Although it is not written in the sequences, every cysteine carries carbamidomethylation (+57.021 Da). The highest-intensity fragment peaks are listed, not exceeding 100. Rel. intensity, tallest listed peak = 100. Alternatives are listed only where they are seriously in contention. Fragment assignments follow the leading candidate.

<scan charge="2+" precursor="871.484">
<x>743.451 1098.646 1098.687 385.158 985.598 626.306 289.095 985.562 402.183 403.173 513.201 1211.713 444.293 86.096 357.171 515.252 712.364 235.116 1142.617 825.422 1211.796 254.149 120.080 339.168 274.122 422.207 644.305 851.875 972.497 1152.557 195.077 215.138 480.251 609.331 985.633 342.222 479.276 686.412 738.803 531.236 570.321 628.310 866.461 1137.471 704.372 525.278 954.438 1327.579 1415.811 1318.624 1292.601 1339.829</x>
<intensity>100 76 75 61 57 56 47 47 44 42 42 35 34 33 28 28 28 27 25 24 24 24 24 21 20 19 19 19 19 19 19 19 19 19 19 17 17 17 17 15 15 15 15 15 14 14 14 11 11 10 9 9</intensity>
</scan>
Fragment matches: [(444.29, "y4"), (686.41, "y6"), (743.45, "y7"), (985.56, "y9"), (1098.65, "y10"), (1211.71, "y11"), (644.31, "b5"), (385.16, "b3-H2O"), (513.20, "b4-H2O"), (626.31, "b5-H2O"), (215.14, "a2"), (86.10, "immonium L/I")]
First choice: ELCQLLLEGLEGVLR, probability 90%
Mods: only the fixed ones
Elemental formula: C76H132N20O24S
Bonds covered: 6 of 14
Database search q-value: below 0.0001
Observed mass: 1740.953 Da
Residues whose order the peaks leave open: E1-Q4, L7-E8, L10-E11, G12-R15

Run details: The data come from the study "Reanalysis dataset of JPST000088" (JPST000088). Source organism: Homo sapiens. Enzyme: trypsin. The peptides were measured on TripleTOF 5600.